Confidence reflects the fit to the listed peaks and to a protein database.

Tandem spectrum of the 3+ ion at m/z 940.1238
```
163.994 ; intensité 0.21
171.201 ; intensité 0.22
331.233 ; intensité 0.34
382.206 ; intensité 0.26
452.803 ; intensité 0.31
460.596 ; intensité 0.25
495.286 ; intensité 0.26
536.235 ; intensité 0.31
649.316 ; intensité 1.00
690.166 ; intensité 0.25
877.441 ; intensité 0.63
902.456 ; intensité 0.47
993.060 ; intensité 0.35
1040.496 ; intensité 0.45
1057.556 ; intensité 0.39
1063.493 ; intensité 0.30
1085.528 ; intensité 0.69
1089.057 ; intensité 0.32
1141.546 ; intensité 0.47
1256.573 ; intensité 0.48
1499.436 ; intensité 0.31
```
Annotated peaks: 331.233 -> y3 | 382.206 -> internal-PGVQ | 495.286 -> internal-PGVQL | 536.235 -> internal-KDEY | 649.316 -> b5 | 877.441 -> y8 | 902.456 -> b8 | 1040.496 -> y9 | 1085.528 -> y19 2+ | 1141.546 -> y10 | 1256.573 -> y11
Assignment: IKDEYPGVQLQQYDTYSAC(+57.02)VEALK
Estimated confidence: probable, 90%
Chemical formula: C125H192N30O42S
Intensity explained: 65%
Cleavages seen: 7 of 23
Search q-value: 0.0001
Source protein: Glutamate binding protein (MSMEG_2727, A0QVX3)
Protein positions: 161-184
Organism: Mycolicibacterium smegmatis
Stretches of unproven order: I1-Y5, P6-V8, Q9-Y13, S17-E21, A22-K24

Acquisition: The sample is from Mycolicibacterium smegmatis. The protein sample was treated with trypsin for digestion. Tandem mass spectra were obtained on Orbitrap Fusion Lumos by means of HCD fragmentation.